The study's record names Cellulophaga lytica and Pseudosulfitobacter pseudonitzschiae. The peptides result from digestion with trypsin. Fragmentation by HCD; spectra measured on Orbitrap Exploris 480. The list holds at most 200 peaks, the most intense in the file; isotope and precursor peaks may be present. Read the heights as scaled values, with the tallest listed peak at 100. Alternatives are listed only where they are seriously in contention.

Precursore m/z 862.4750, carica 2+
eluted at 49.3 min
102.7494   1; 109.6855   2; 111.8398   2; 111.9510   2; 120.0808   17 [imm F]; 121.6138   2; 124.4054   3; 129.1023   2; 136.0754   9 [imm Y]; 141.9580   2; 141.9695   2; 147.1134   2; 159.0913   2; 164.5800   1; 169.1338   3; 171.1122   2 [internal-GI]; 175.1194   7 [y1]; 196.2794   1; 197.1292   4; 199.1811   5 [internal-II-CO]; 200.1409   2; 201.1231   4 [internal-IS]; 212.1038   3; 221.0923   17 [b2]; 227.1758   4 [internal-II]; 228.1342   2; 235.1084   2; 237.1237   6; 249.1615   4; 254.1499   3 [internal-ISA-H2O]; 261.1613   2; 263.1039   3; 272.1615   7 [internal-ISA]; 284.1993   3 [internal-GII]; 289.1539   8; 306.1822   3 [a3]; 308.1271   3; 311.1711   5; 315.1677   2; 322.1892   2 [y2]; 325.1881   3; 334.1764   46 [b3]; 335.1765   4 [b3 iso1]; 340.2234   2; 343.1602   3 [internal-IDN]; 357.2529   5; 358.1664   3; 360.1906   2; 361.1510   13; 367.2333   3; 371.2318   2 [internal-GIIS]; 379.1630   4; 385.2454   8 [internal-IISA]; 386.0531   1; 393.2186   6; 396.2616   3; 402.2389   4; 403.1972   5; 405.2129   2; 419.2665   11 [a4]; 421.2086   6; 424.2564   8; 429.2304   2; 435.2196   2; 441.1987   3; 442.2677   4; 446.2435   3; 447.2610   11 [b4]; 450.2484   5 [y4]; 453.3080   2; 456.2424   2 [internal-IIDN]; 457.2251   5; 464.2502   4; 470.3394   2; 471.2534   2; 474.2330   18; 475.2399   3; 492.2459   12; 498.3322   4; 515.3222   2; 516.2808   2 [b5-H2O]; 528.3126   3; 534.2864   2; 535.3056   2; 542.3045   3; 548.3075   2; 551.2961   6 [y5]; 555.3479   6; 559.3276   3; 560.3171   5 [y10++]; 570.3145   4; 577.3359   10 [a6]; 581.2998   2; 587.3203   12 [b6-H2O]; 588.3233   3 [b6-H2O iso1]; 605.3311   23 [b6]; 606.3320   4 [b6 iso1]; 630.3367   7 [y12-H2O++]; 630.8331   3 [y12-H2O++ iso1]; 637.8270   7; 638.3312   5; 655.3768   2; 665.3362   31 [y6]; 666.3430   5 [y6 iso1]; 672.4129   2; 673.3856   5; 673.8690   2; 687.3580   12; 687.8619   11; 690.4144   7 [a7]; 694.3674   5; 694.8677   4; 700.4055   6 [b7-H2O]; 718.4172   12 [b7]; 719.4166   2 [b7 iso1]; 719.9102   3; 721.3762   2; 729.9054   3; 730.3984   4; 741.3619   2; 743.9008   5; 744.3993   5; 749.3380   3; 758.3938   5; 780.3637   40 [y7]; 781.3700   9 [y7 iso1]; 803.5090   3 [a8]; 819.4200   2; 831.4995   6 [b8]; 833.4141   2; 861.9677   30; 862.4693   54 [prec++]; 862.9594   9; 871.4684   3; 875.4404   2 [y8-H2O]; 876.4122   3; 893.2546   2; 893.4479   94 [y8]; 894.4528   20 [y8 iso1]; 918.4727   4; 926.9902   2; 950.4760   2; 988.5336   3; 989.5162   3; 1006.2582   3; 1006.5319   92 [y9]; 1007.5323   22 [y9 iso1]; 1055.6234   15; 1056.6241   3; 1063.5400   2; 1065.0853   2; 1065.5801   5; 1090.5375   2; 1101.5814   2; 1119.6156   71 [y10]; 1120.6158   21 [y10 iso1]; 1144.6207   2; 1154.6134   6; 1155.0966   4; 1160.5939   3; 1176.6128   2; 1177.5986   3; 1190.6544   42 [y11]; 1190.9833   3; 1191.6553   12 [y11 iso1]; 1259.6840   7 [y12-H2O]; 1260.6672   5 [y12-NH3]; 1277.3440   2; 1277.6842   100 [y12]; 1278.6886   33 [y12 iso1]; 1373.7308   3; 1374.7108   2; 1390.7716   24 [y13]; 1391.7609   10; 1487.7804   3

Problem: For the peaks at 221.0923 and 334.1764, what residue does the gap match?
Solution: The observed gap, 113.0841, agrees with the residue mass of leucine or isoleucine (L/I), 113.0841.

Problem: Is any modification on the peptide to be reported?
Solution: No.

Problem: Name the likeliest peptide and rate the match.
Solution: YGIISALIIDNTGAFR
Probability: 0.99

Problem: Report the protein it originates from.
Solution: Glyceraldehyde-3-phosphate dehydrogenase, type I (Celly_0009, F0REQ2, Cellulophaga lytica), residues 226 to 241.

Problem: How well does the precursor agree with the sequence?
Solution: The deviation from the calculated m/z of 862.4725 is +2.9 ppm.

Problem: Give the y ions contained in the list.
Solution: y1, y2, y4, y5, y6, y7, y8, y9, y10, y11, y12 and y13.

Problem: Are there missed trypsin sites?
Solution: None were missed.